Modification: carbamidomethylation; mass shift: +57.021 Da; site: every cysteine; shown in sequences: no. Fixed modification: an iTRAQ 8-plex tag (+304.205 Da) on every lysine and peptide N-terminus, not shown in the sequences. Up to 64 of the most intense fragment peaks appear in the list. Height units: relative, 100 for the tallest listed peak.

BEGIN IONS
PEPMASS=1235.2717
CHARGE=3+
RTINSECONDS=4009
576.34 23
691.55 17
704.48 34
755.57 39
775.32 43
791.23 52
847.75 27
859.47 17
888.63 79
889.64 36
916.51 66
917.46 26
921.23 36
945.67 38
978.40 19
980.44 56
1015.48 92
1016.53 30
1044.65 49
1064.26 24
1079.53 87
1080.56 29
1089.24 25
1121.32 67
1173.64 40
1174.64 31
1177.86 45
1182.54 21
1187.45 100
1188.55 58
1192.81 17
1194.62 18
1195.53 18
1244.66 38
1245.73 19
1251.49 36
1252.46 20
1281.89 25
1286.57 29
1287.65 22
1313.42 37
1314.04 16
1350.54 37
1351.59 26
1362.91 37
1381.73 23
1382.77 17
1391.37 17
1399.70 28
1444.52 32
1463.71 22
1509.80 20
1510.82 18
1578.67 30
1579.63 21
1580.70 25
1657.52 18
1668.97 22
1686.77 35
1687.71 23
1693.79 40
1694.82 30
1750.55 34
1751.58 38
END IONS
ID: SALQAIGVEAHQAIM(+15.99)IGDDIVGDVGGAQQCGM(+15.99)R, secure, 99%
Modifications: oxidation on M15 and oxidation on M32
Chemical formula: C146[13C]7H255N46[15N]O53S3
Intensity explained: 67%
Bond coverage: 22 of 32
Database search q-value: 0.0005
Residues whose order the peaks leave open: S1-L3, I14-M15, G26-R33
Peak assignments:
1079.53 → y10
888.63 → b6
1121.32 → b19^2
980.44 → y9
791.23 → b13^2
1044.65 → b8
1177.86 → b20^2
775.32 → b5
1693.79 → y16
1173.64 → b9
755.57 → b12^2
945.67 → b7
1751.58 → y17 M+1
1244.66 → b10
1350.54 → y13
1313.42 → b23^2
1362.91 → b24^2
921.23 → b15^2
1251.49 → y12
889.64 → b6 M+1
704.48 → b4
1750.55 → y17
1174.64 → b9 M+1
1578.67 → y15
1694.82 → y16 M+1
1080.56 → y10 M+1
1399.70 → y27-H2O^2
847.75 → b14^2 or y16^2
1351.59 → y13 M+1
1580.70 → b13
1381.73 → b11
576.34 → b3
1463.71 → y14
1579.63 → y15 M+1
1252.46 → y12 M+1
1509.80 → b12
1245.73 → b10 M+1
1194.62 → y11
1510.82 → b12 M+1
691.55 → b11^2
1391.37 → b25^2
1382.77 → b11 M+1

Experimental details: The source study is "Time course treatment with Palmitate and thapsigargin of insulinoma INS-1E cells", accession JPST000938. Sample species: Rattus rattus. The sample: material: INS-1E insulinoma cells; strain: INS-1E. Digestion was done with trypsin. The spectra come from LTQ Orbitrap Velos, and fragmentation was by CID. MS2 resolution: low (0.5 m/z tolerance).